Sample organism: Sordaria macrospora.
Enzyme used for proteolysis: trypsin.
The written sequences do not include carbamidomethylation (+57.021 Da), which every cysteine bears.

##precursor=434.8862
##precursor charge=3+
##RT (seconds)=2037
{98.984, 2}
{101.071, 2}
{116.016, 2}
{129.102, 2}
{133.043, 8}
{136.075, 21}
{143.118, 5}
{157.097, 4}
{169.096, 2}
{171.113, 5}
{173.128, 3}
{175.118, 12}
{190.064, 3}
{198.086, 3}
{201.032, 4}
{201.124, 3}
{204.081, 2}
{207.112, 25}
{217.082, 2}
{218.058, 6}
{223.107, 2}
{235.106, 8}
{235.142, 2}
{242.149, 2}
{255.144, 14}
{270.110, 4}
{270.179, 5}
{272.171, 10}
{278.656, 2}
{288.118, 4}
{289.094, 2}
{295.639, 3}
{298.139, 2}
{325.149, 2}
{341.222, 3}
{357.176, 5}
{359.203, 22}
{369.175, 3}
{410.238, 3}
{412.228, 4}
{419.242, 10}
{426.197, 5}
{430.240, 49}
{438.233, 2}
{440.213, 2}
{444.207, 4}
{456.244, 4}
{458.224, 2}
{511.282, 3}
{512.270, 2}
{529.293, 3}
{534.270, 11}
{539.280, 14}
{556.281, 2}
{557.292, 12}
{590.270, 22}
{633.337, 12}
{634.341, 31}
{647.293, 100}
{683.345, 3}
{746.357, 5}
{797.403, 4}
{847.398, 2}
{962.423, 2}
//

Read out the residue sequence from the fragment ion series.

The precursor's neutral mass is 1301.637 Da, given m/z 434.8862 and charge 3+.

For the y series, read from the C-terminus and start from water plus a proton (19.018):
y1 175.118: +156.100 = R
y2 272.171: +97.053 = P
y3 359.203: +87.032 = S
y4 430.240: +71.037 = A
y5 590.270: +160.030 = C(+57.02)
y6 647.293: +57.023 = G
y7 746.357: +99.064 = V
MH+ minus the last y ion: 556.29 = an unresolved gap

b fragments, read from the N-terminus, starting with one proton (1.007):
b ion 157.097: +156.090 = maybe R, or G + V; order not shown
b ion 270.179: +113.082 = L/I
b ion 341.222: +71.043 = A
b ion 456.244: +115.022 = D
b ion 557.292: +101.048 = T

Result: [156.090 Da]LADTVGCASPR, incomplete where a mass is shown. Read L as L or I.

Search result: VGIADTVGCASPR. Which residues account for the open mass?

156.090 Da is VG, whose residues add up to 156.090.
Its calculated mass is 1301.640 Da, and the precursor gives 1301.637.

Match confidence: very high, 99%
Peak identities:
129.10  a2
133.04  C(cam) immonium
143.12  int(GI-CO)
157.10  b2
171.11  int(GI)
173.13  int(TV-CO)
175.12  y1
190.06  int(GC-CO)
201.12  int(TV)
207.11  y4-NH3 2+
217.08  int(DT)
218.06  int(GC)
242.15  int(GIA)
255.14  y2-NH3
270.11  int(ADT-H2O)
270.18  b3
272.17  y2
288.12  int(ADT)
289.09  int(GCA)
295.64  y5 2+
341.22  b4
357.18  int(GIAD)
359.20  y3
412.23  y4-H2O
430.24  y4
438.23  b5-H2O
456.24  b5
529.29  a6
539.28  b6-H2O
557.29  b6
590.27  y5
647.29  y6
746.36  y7